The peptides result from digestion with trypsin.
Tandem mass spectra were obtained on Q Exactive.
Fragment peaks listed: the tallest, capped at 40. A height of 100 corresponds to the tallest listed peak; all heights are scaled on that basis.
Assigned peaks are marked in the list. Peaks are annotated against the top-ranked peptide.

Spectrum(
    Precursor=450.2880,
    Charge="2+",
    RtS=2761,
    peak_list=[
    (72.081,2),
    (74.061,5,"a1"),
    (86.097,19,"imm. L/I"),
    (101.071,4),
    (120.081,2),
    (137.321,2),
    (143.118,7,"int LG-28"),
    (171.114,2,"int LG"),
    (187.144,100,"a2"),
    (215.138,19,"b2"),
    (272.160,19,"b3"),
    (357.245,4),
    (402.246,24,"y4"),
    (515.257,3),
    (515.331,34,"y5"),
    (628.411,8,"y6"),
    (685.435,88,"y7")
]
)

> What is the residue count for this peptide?
9 amino acid residues.

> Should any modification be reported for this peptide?
No.

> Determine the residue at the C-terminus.
Arginine (R).

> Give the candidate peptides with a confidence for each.
TLGLLGLGR, 0.99

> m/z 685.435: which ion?
The ion y7 accounts for m/z 685.435: the last 7 residues (GLLGLGR), charge 1+.

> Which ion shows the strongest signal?
That's a2 at m/z 187.144, in other words the first 2 residues (TL), charge 1+, minus CO.

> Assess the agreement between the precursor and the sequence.
Since the calculated m/z is 450.2873, the error works out to +1.6 ppm.